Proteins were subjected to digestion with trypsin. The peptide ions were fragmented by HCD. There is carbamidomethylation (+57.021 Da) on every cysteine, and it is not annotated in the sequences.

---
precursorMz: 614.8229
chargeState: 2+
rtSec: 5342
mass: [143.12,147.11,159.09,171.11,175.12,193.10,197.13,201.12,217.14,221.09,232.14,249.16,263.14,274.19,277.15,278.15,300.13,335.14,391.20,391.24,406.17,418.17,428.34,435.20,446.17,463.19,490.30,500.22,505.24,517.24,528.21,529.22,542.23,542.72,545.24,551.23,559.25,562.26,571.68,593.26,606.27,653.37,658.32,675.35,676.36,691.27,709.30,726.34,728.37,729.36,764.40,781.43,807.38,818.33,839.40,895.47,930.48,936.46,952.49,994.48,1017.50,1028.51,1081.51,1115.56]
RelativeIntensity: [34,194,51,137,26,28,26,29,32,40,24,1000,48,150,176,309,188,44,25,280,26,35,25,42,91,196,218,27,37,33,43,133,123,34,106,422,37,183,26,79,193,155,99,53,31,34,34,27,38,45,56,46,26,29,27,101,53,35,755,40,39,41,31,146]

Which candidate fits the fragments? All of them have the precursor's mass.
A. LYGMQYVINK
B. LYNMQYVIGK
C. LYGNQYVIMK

It is C, LYGNQYVIMK. How many b and y ions does each candidate match? 5 for A, 5 for B and 10 for C.

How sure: almost certain, 99%
Peaks accounted for:
147.11	y1
193.10	YG-CO internal
221.09	YG internal
249.16	a2
263.14	YV internal
277.15	b2
278.15	y2
300.13	GNQ internal
335.14	YGN internal
391.20	QYV internal
391.24	y3
406.17	NQY internal
463.19	YGNQ internal
490.30	y4
505.24	NQYV internal
559.25	b5-NH3
653.37	y5
764.40	y6-NH3
781.43	y6
895.47	y7
952.49	y8
1115.56	y9